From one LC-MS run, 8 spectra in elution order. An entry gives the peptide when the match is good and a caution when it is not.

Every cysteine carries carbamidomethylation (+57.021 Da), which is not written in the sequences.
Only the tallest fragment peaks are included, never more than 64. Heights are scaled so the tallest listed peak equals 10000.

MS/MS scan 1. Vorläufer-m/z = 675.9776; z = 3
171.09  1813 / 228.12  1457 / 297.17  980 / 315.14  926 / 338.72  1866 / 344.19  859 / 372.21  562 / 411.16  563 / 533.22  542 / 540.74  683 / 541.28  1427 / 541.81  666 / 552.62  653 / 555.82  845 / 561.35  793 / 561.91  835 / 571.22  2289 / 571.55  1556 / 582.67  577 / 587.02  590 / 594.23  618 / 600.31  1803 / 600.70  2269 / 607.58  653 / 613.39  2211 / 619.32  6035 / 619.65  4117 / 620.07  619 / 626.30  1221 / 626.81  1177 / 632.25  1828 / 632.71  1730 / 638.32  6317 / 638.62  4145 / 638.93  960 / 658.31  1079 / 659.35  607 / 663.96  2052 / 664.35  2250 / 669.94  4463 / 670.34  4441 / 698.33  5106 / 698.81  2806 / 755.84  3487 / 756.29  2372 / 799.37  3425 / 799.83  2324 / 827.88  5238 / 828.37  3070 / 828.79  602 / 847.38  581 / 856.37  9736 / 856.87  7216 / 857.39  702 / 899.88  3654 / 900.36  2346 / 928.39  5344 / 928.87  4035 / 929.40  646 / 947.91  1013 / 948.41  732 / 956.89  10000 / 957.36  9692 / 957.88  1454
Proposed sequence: LGGSGGSN(deam)GSSSGKTDSGGGSRR, 0.90
Protein match: RNA-binding protein 15 (RBM15, Q96T37)
Order taken from the database: G9-S10, S12-D16, S17-R23
Marked peaks: 956.89 y22^2; 856.37 y19^2; 638.32 y22^3; 619.32 y21^3; 928.39 y21^2; 827.88 y18^2; 698.33 y15^2; 899.88 y20^2; 755.84 y16^2; 799.37 y17^2; 613.39 b8-18 or y21-18^3; 338.72 y7^2; 171.09 b2; 571.55 y19^3; 228.12 b3; 626.30 y13^2; 658.31 y7-18; 297.17 b4-18; 315.14 b4; 344.19 a5; 847.38 y19-18^2; 582.67 y12^2; 411.16 b6-18; 372.21 b5

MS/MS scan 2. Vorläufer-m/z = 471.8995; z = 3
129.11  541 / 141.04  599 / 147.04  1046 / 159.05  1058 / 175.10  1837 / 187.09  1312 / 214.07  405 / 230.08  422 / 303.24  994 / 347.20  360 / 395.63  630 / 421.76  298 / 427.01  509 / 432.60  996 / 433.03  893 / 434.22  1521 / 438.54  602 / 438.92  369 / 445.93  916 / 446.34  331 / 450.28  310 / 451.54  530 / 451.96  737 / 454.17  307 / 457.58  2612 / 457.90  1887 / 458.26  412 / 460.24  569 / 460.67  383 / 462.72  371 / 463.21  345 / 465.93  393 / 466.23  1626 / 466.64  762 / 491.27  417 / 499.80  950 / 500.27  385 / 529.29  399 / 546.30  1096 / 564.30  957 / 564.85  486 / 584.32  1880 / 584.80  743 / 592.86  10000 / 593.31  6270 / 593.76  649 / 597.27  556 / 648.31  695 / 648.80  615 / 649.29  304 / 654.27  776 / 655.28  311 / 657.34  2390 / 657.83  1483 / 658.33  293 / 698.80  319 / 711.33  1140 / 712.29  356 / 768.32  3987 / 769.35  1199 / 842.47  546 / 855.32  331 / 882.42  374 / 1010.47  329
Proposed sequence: (carb)-GEGERPAQNEKR, 0.85
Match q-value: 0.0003
Protein match: Heterogeneous nuclear ribonucleoprotein M (HNRNPM, P52272)
Order taken from the database: P6-Q8, N9-E10
Marked peaks: 592.86 y10^2; 175.10 y1; 466.23 p-18^3; 657.83 y11^2; 546.30 y4; 303.24 y2; 564.30 y9^2; 499.80 y8^2; 842.47 y7; 230.08 b2; 529.29 y4-17; 421.76 y7^2

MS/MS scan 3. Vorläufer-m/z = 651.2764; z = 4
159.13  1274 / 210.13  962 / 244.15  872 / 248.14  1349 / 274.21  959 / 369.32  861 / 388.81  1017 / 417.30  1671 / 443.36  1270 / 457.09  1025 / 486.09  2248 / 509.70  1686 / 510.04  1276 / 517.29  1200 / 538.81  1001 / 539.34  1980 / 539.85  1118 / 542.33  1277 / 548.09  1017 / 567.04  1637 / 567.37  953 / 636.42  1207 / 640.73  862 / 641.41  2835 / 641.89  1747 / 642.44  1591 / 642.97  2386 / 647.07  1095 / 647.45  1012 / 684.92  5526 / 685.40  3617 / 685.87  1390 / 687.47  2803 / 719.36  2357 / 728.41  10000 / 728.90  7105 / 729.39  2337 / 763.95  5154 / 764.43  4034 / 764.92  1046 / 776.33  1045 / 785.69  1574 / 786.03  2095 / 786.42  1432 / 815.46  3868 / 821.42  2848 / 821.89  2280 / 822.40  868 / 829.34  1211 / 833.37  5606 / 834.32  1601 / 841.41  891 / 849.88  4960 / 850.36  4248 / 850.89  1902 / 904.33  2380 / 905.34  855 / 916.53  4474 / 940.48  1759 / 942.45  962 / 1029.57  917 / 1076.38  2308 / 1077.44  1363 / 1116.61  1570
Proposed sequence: (carb)-GM(ox)GGHGYGGAGDASSGFHGGHFVHMR, 0.70
Marked peaks: 728.41 y13^2; 833.37 b9; 684.92 y12^2; 763.95 y14^2; 849.88 y16^2; 821.42 y15^2; 641.41 y11^2; 904.33 b10; 719.36 b7 or y13-18^2; 1076.38 b12; 786.03 y24^3; 940.48 y8; 417.30 b9^2; 834.32 b9 isotope; 248.14 b2; 542.33 y4; 443.36 y3; 647.07 p-18^4; 776.33 b8; 388.81 b8^2; 538.81 b12^2; 942.45 y19^2; 905.34 b10 isotope

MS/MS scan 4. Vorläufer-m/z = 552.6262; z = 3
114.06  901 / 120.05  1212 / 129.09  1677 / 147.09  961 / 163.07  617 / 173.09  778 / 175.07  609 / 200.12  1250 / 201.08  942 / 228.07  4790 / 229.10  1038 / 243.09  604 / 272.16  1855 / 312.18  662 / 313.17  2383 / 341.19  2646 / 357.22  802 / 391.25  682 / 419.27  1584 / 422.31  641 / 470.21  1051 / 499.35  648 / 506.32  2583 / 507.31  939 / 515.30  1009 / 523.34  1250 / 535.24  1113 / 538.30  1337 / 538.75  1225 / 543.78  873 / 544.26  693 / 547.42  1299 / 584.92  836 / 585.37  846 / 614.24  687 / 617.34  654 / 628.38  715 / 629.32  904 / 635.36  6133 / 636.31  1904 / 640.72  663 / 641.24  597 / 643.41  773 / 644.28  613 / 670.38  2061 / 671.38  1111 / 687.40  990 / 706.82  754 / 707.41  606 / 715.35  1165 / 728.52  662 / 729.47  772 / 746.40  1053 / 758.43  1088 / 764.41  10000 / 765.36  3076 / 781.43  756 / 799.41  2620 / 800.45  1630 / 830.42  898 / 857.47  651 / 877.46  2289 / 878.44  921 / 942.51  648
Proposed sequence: (carb)-SLKEGEAVEFTFKK, 0.55; alternatively SLK(carb)EGEAVEFTFKK, 0.10
Marked peaks, assuming the first: 799.41 y6; 506.32 y4-17; 670.38 y5; 129.09 y1-18; 800.45 y6 isotope; 523.34 y4; 120.05 imm(F); 671.38 y5 isotope; 758.43 b7; 746.40 b13-18^2; 687.40 b6; 147.09 y1; 507.31 y4-17 isotope; 781.43 y6-18; 706.82 y12^2; 857.47 b8; 422.31 y3

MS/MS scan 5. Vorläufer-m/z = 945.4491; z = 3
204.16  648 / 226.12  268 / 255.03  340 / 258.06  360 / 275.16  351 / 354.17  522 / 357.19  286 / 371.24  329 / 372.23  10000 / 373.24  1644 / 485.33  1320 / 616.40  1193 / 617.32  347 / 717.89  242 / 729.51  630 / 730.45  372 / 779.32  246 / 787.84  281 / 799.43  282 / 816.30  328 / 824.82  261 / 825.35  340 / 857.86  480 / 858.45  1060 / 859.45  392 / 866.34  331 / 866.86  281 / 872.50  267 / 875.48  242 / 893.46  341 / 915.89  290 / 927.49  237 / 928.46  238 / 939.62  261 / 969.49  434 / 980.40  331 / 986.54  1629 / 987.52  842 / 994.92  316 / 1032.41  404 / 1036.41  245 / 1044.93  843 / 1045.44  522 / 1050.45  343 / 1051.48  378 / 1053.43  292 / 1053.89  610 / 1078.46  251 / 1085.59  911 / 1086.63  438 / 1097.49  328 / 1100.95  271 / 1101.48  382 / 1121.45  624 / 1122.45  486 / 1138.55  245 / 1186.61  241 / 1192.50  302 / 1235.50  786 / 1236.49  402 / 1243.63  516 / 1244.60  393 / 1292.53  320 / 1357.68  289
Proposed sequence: (carb)-GGPPGQFHDNANGGQNGTVQEIMIPAGK, 0.65
Marked peaks: 372.23 y4; 373.24 y4 isotope; 986.54 y9; 485.33 y5; 616.40 y6; 858.45 y8; 1085.59 y10; 1044.93 b21-17^2 or b21-18^2; 987.52 y9 isotope; 1235.50 b12; 204.16 y2; 729.51 y7; 1121.45 b11; 1243.63 y12; 1122.45 b11 isotope; 1086.63 y10 isotope; 969.49 y9-17; 1032.41 b10-18; 1236.49 b12 isotope; 1244.60 y12 isotope; 859.45 y8 isotope; 730.45 y7 isotope; 275.16 y3; 617.32 y6 isotope; 1050.45 b10; 255.03 b3; 1292.53 b13; 1053.43 b21^2; 1357.68 y13; 824.82 b17^2; 875.48 b18^2; 1186.61 y11

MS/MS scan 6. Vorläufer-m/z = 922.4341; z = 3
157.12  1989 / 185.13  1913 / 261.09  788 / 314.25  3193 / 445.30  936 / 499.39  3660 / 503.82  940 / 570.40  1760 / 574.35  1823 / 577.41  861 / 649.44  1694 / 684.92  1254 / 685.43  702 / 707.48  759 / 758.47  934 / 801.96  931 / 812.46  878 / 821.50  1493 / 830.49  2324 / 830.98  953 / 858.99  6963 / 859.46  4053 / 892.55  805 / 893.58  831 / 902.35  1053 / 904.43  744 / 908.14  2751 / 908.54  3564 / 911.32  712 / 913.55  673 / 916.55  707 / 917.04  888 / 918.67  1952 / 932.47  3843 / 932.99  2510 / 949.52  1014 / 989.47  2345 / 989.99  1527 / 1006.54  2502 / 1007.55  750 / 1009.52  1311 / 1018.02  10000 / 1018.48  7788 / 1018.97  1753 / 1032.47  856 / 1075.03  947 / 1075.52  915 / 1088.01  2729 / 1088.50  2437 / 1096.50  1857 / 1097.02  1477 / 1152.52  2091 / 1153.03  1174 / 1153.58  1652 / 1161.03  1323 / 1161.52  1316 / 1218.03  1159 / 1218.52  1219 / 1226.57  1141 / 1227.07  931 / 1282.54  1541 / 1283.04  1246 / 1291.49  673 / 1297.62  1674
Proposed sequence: AIEMER(cit)GNFGGSFAGSFGGAGGHAPGVAR, 0.90
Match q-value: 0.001
Protein match: Heterogeneous nuclear ribonucleoprotein M (HNRNPM, P52272)
Order taken from the database: A1-I2, G7-N8, G15-S16, P25-R29
Marked peaks: 1018.02 y23^2; 858.99 y20^2; 932.47 y21^2; 499.39 y5; 314.25 b3; 1006.54 y12; 1088.50 b10-18; 989.47 y22^2 or y12-17; 830.49 y19^2; 157.12 y1-18 or a2; 185.13 b2; 1096.50 y24^2; 574.35 b5; 570.40 y6; 649.44 y15^2; 1297.62 y15; 821.50 y9; 1161.03 y25^2; 684.92 y16^2; 1226.57 y26^2; 902.35 b8; 949.52 y11; 503.82 y12^2; 445.30 b4; 758.47 y17^2; 801.96 y18^2; 577.41 y13^2; 1032.47 b9-17; 892.55 y10; 707.48 y7; 1007.55 y12 isotope; 916.55 p-18^3; 1291.49 y27^2

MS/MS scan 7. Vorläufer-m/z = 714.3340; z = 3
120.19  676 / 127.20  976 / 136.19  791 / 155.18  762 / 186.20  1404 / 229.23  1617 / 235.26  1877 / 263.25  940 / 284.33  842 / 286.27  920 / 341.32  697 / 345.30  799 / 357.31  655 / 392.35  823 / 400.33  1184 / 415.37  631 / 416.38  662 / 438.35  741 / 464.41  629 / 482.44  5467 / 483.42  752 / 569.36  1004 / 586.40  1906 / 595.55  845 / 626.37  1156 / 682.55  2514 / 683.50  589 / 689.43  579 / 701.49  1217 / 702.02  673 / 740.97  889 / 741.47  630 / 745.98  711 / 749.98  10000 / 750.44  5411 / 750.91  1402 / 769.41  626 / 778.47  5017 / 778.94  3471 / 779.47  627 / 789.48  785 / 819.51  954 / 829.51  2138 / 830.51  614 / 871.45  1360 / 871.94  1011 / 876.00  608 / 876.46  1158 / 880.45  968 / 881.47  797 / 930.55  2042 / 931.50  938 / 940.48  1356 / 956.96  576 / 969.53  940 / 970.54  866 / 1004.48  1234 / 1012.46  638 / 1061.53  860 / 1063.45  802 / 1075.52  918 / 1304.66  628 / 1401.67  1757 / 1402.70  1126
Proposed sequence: (carb)-GQGNWGPPGGEMTFSIPTHK, 0.80
Marked peaks: 749.98 y14^2; 482.44 y4; 778.47 y15^2; 682.55 y6; 829.51 y7; 930.55 y8; 586.40 b5; 229.23 b2; 871.45 y16^2; 701.49 y13^2; 400.33 b4; 876.46 b9-18; 626.37 b6-17; 569.36 b5-17; 819.51 b8-18; 931.50 y8 isotope; 286.27 b3; 740.97 y14-18^2; 595.55 y5; 284.33 y2; 483.42 y4 isotope; 120.19 imm(F); 415.37 y7^2; 464.41 y4-18; 1304.66 y12; 683.50 y6 isotope; 956.96 y18^2

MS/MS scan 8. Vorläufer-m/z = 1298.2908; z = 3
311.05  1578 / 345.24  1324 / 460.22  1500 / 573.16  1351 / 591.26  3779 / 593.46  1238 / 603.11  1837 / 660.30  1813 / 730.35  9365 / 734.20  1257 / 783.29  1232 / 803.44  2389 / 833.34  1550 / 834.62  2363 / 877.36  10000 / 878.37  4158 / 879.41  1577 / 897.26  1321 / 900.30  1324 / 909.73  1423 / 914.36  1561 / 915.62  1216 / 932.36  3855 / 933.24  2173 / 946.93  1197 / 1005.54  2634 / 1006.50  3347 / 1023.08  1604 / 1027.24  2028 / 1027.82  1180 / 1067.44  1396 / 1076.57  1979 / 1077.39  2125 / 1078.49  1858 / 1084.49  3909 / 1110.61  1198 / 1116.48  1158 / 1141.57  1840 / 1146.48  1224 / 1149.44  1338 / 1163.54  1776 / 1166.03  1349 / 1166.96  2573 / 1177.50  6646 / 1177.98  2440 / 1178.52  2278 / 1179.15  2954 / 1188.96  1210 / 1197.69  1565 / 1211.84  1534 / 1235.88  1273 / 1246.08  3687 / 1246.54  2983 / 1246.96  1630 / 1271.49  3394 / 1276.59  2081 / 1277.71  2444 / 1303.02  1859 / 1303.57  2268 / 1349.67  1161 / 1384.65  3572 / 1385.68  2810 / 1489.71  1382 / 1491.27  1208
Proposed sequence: unknown

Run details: The sample under study is from Homo sapiens. Protein cleavage by trypsin. The measurements used Orbitrap Fusion Lumos as the mass spectrometer and HCD for fragmentation. Low-resolution MS/MS; allow 0.5 m/z on fragment masses.